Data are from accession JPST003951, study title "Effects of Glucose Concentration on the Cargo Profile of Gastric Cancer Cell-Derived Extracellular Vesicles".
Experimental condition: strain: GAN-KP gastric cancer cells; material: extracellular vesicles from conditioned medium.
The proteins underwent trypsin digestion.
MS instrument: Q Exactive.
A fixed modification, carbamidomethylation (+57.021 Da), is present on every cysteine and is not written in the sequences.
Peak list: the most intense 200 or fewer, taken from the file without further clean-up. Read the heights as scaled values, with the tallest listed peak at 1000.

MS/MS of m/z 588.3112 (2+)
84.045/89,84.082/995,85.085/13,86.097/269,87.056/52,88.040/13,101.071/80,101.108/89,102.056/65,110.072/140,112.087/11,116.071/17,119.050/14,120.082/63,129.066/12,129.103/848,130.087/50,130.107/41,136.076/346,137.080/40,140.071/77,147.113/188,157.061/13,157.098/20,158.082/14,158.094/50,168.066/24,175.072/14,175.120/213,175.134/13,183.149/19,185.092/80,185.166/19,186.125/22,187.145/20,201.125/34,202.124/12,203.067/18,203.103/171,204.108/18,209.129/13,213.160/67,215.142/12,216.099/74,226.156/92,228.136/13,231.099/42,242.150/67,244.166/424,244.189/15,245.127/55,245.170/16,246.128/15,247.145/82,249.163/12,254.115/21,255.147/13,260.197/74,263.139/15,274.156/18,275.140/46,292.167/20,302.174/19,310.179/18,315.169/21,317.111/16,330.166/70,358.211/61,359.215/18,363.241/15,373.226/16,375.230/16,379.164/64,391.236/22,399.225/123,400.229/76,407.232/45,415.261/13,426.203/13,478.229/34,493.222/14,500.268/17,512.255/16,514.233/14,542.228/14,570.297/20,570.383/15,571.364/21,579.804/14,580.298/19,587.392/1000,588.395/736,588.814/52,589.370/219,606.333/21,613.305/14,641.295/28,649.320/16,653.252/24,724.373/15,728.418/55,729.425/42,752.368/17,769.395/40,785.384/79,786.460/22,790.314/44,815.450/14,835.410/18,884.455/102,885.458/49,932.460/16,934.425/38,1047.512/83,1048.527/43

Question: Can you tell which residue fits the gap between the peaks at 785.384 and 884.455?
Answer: Delta = 99.071; match: valine (V) (residue mass 99.068).

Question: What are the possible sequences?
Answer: KYVSQYYPK, probability 99%

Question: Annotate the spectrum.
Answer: immonium K-NH3 84.082, y1-H2O 129.103, y2 244.166, immonium Y 136.076, y1 147.113, y7 884.455, y2-H2O 226.156, immonium Q-NH3 84.045, a1 101.108, y8 1047.512, immonium Q 101.071, y6 785.384, internal SQY 379.164, y1-NH3 130.087, y7 M+1 885.458, b2-NH3 275.140, y3 407.232, y1-H2O M+1 130.107, b6 769.395, immonium Y M+1 137.080, internal YVSQ 478.229, b3 391.236, b5 606.333, internal VSQ 315.169, b2 292.167, y4 570.297, b2-H2O 274.156, b6-NH3 752.368, b3-H2O 373.226, y2 M+1 245.170, b7 932.460, a3 363.241, parent-NH3^2 579.804, internal SQYY 542.228, immonium K-NH3 M+1 85.085

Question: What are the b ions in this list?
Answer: b2, b3, b5, b6 and b7.

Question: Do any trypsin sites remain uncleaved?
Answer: Yes, 1: after K1.